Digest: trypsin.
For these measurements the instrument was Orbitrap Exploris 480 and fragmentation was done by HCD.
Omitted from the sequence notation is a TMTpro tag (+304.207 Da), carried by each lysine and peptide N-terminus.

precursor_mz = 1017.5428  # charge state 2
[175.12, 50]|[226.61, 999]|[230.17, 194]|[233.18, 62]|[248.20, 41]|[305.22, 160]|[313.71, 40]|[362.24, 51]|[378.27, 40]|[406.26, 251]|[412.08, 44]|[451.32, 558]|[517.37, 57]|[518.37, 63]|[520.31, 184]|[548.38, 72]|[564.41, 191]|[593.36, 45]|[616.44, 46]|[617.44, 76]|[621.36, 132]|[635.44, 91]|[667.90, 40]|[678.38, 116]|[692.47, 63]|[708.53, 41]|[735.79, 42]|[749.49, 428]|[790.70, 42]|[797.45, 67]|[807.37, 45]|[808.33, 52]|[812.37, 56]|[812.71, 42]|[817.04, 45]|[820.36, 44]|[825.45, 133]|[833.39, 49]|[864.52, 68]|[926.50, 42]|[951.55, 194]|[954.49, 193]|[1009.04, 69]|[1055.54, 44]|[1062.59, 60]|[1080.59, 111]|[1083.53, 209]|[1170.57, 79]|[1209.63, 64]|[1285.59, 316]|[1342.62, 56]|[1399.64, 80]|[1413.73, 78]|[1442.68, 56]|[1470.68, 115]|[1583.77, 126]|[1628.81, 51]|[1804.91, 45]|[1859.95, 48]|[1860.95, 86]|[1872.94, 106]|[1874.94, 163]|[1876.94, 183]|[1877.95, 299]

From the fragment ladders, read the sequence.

The precursor at m/z 1017.5428 with charge 2+ has a neutral mass of 2033.071 Da.

y ions, from the C-terminus, starting at water plus a proton (19.018):
y1 451.32: +432.30 = K(+304.21)
y2 564.41: +113.09 = L/I
y3 635.44: +71.03 = A
y4 692.47: +57.03 = G
y5 749.49: +57.02 = G
y6 864.52: +115.03 = D
y7 951.55: +87.03 = S
y8 1080.59: +129.04 = E
y9 1209.63: +129.04 = E
y11 1413.73: +204.10 = a mass that would fit F + G
y13 1628.81: +215.08 = a mass that would fit N + T, or Q + S
Spacing between the final y ion and MH+: 405.27 = T with the terminal +304.21

b series (read from the N-terminus; start 1.007, a proton):
b1 406.26: +405.25 = T with the terminal +304.21
b2 520.31: +114.05 = N
b3 621.36: +101.05 = T
b4 678.38: +57.02 = G
b5 825.45: +147.07 = F
b6 954.49: +129.04 = E
b7 1083.53: +129.04 = E
b8 1170.57: +87.04 = S
b9 1285.59: +115.02 = D
b10 1342.62: +57.03 = G
b11 1399.64: +57.02 = G
b12 1470.68: +71.04 = A
b13 1583.77: +113.09 = L/I
Interval from the last b ion to the full peptide (MH+ less H2O): 432.30 = K(+304.21)

It matches TNTGFEESDGGALK, which is 2033.056 Da by calculation. Note that the steps do not separate L from I.

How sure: 99%
Assignments:
whole tag: 305.22
a1: 378.27
b1: 406.26
y1: 451.32
b2: 520.31
y2: 564.41
a3: 593.36
b3: 621.36
y3: 635.44
b4: 678.38
y4: 692.47
y5: 749.49
a5: 797.45
b5: 825.45
y6: 864.52
a6: 926.50
y7: 951.55
b6: 954.49
prec-17^2: 1009.04
a7: 1055.54
y8-18: 1062.59
y8: 1080.59
b7: 1083.53
b8: 1170.57
y9: 1209.63
b9: 1285.59
b10: 1342.62
b11: 1399.64
y11: 1413.73
a12: 1442.68
b12: 1470.68
b13: 1583.77
y13: 1628.81